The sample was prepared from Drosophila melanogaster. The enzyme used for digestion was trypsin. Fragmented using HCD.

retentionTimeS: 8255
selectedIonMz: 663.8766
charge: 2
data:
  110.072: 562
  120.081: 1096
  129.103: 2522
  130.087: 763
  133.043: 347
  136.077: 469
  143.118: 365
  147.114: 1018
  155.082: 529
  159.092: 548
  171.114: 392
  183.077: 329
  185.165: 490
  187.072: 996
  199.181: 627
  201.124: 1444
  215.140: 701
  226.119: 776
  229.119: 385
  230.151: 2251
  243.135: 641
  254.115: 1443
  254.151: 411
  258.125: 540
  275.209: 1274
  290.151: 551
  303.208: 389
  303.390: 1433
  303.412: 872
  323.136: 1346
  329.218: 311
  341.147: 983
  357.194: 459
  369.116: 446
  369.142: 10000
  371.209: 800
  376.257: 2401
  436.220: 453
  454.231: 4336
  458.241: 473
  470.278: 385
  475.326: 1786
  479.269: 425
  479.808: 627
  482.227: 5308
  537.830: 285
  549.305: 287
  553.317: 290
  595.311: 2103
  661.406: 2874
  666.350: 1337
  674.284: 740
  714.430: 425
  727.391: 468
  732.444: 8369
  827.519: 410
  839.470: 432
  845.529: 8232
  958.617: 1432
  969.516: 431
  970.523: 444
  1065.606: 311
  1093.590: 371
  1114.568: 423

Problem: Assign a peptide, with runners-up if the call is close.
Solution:
* [-17.0265]-QAADIIAWVTKK, 0.99

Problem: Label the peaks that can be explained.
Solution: b4 369.142, y6 732.444, y7 845.529, b5 482.227, a5 454.231, y5 661.406, y1-H2O 129.103, y3 376.257, int TK 230.151, b6 595.311, y4 475.326, int VT 201.124, b3 254.115, y8 958.617, b7 666.350, y2 275.209, y1 147.114, int AD 187.072, a4 341.147, int IAW 371.209, a3 226.119, y1-NH3 130.087, y8^2 479.808, W immonium 159.092, int AW 258.125, a2 155.082, int AWVT 458.241, int AWV 357.194, y6-H2O 714.430, y7-H2O 827.519, int IAWV 470.278, int DI 229.119, b2 183.077, int VTK 329.218

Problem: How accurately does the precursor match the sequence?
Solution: Theoretical m/z 663.8744; mass error +3.2 ppm.

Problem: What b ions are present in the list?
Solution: b2, b3, b4, b5, b6 and b7.

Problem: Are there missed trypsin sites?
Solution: Cleavage was missed after K11, for a total of 1.